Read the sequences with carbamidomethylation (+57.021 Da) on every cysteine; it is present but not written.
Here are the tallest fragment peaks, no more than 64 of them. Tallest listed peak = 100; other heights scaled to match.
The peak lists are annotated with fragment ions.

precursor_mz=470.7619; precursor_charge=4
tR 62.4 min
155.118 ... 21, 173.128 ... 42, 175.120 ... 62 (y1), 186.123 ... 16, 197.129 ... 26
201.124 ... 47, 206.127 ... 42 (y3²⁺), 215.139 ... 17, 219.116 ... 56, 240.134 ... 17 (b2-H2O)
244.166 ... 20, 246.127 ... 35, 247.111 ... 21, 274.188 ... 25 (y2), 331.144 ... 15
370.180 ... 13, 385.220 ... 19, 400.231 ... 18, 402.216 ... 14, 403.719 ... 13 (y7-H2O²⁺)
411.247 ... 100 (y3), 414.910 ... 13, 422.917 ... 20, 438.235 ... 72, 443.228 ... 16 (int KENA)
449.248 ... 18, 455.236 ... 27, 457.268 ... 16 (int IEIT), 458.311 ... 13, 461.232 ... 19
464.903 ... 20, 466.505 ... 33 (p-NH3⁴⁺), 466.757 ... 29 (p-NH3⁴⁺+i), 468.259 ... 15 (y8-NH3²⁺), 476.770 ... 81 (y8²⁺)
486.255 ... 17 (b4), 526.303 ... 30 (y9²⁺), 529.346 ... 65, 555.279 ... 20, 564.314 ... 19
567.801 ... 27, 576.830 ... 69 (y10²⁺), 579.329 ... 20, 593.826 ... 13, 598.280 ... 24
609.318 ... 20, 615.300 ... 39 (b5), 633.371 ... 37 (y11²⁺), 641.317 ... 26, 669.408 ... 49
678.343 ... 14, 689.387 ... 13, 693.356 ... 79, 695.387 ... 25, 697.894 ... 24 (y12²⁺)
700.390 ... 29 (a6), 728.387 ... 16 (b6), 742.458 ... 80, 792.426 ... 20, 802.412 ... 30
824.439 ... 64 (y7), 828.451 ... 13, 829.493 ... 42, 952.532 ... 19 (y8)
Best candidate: KEDIEITVKENAVHVR
Match confidence: 99%
Mass error: +1.2 ppm | Backbone bonds with an ion: 9 of 15 | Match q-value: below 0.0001 | Source protein: Small heat shock protein (Class I) (hspC, O67316) | Measured neutral mass: 1879.018 Da | Order not fixed by the main ion series: K1-I4, E10-V13

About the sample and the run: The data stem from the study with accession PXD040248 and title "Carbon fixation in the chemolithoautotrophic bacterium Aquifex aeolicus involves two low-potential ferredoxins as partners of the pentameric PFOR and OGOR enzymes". Sample origin: Aquifex aeolicus. The sample: strain: VF5; material: cells; medium: SME mineral medium with H2/CO2 and thiosulfate; time: late exponential phase; extract: soluble fraction. Peptides were produced with trypsin as the protease. The fragmentation method was HCD, and the measurements were made on Q Exactive.